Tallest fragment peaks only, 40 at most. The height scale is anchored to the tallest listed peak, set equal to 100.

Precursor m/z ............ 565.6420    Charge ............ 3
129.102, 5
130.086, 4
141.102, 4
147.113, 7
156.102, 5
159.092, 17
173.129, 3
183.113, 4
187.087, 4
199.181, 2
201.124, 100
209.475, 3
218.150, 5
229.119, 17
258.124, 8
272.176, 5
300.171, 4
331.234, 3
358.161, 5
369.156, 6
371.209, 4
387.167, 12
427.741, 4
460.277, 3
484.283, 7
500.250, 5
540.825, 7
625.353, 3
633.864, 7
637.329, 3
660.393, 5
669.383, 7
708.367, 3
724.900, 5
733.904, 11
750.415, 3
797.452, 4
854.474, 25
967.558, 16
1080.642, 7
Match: DIEAWLIGHTVELAK
How sure: near certain
Modifications: none; Backbone bonds with an ion: 12 of 14; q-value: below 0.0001; Organism: Cupriavidus necator
Assigned peaks: [(201.124, "a2"), (854.474, "y8"), (159.092, "W immonium"), (229.119, "b2"), (967.558, "y9"), (387.167, "int EAW"), (733.904, "y13^2"), (258.124, "int AW"), (484.283, "y9^2"), (540.825, "y10^2"), (1080.642, "y10"), (669.383, "y12^2"), (147.113, "y1"), (633.864, "y11^2"), (369.156, "int EAW-H2O"), (218.150, "y2"), (500.250, "int IEAW"), (660.393, "y6"), (724.900, "y13-H2O^2"), (358.161, "b3"), (272.176, "int WL-CO"), (129.102, "y1-H2O"), (797.452, "y7"), (300.171, "int WL"), (427.741, "y8^2"), (371.209, "int AWL"), (130.086, "y1-NH3"), (331.234, "y3"), (460.277, "y4"), (625.353, "y11-NH3^2")]

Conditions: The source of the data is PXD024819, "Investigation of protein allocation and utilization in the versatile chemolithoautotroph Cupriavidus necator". Species sampled: Cupriavidus necator H16. The proteins had been digested by trypsin. Which instrument and fragmentation? Q Exactive HF and HCD.